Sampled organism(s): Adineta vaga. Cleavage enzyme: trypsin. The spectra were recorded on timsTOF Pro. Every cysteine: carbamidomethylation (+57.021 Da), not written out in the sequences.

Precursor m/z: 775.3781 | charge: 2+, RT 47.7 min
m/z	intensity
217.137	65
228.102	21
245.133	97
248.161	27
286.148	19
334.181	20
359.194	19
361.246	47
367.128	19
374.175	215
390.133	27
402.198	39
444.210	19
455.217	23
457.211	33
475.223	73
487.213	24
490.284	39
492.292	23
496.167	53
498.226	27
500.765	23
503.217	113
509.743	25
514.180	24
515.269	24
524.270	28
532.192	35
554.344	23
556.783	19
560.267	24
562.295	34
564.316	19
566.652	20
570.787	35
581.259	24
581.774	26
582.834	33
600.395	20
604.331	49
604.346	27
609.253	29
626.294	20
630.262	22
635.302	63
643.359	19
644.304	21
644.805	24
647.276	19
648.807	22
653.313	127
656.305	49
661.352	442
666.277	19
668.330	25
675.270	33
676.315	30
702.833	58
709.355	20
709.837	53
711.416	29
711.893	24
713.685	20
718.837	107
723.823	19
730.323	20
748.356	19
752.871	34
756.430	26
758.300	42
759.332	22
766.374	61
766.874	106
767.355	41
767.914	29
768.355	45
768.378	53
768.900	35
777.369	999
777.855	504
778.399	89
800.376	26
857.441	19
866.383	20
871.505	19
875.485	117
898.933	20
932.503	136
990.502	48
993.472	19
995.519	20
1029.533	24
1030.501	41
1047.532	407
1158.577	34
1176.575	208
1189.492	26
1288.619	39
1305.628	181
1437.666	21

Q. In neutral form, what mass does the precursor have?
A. Neutral mass: 1548.742 Da; formula: (m/z − 1.00728) × 2.

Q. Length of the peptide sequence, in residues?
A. 14 residues long.

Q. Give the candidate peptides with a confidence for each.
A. LMEEN[Deamidated]GTLGNELTK
Confidence: secure
Not ruled out: none found

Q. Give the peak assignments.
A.
217.137: a2+
245.133: b2+
248.161: y2+
361.246: y3+
374.175: b3+
390.133: internal MEE
475.223: a4+
490.284: y4+
503.217: b4+
515.269: y10-H2O++
524.270: y10++
604.331: y5+
644.304: y12-H2O++
644.805: y12-NH3++
647.276: a6+
653.313: y12++
661.352: y6+
675.270: b6+
718.837: y13++
756.430: y7-H2O+
758.300: b7-H2O+
766.374: precursor-H2O++
766.874: precursor-H2O++ 13C
875.485: y8+
932.503: y9+
1030.501: y10-NH3+
1047.532: y10+
1176.575: y11+
1305.628: y12+

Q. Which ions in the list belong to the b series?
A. b2, b3, b4 and b6.

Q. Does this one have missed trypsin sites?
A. Zero missed sites.